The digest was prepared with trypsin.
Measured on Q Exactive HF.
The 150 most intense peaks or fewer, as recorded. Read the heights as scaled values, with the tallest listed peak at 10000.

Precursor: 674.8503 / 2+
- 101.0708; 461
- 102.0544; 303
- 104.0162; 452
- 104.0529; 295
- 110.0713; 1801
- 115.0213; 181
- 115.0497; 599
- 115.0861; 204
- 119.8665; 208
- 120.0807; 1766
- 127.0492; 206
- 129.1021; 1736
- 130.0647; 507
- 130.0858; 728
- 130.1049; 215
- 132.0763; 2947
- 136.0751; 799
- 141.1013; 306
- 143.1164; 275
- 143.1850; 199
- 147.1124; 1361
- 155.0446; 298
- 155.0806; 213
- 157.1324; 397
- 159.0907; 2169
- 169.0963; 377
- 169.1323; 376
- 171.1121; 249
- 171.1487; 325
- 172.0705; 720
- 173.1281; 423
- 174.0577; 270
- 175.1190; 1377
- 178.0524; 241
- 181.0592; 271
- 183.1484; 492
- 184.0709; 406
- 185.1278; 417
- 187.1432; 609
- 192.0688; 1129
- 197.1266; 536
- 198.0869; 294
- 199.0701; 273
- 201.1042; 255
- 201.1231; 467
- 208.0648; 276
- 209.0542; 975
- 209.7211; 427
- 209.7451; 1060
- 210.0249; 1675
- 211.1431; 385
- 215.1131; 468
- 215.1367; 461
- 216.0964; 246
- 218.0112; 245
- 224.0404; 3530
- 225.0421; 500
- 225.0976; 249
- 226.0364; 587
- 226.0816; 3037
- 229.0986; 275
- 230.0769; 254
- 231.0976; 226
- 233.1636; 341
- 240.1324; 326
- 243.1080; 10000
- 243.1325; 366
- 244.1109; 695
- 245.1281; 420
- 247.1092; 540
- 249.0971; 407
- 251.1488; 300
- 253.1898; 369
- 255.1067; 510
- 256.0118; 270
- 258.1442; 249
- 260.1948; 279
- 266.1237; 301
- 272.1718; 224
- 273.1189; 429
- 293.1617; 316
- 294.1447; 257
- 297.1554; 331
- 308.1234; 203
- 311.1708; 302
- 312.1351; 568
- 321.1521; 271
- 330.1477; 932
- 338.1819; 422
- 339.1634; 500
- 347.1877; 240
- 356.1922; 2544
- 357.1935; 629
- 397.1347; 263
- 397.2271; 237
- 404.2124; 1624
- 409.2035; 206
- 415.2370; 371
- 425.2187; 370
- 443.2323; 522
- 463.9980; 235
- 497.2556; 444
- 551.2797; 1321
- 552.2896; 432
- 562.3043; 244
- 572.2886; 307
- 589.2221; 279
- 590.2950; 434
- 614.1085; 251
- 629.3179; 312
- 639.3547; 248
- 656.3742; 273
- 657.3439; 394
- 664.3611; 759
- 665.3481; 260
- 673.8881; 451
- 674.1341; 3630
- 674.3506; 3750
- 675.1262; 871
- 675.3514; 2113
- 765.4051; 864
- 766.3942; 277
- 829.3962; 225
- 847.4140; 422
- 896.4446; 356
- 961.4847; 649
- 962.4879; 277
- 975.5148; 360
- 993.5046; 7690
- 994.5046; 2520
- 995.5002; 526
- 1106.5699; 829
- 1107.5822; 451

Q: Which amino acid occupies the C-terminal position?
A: Lysine, symbol K.

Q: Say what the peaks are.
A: 147.11 y1, 347.19 y3, 404.21 y4, 551.28 y5, 664.36 y6, 765.41 y7, 896.44 y8, 993.50 y9, 497.26 y9 2+, 243.11 b2, 356.19 b3, 129.10 y1-H2O, 130.09 y1-NH3, 258.14 y2-H2O, 225.10 b2-H2O, 226.08 b2-NH3, 338.18 b3-H2O, 339.16 b3-NH3, 215.11 a2, 183.15 internal-IP-CO, 187.14 internal-TL-CO, 197.13 internal-TL-H2O, 201.10 internal-PM-CO, 211.14 internal-IP, 215.14 internal-TL, 229.10 internal-PM, 312.14 internal-PMT-H2O, 330.15 internal-PMT, 443.23 internal-IPMT, 590.30 internal-PMTLF, 101.07 imm Q, 102.05 imm E, 104.05 imm M, 120.08 imm F, 130.10 y1-H2O 13C, 244.11 b2 13C, 357.19 b3 13C, 994.50 y9 13C, 995.50 y9 13C2

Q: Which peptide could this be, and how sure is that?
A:
1. NQIPMTLFGAEK, probability 99%

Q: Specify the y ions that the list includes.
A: y1, y3, y4, y5, y6, y7, y8 and y9.

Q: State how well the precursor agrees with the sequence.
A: The expected m/z is 674.8501, making the error +0.3 ppm.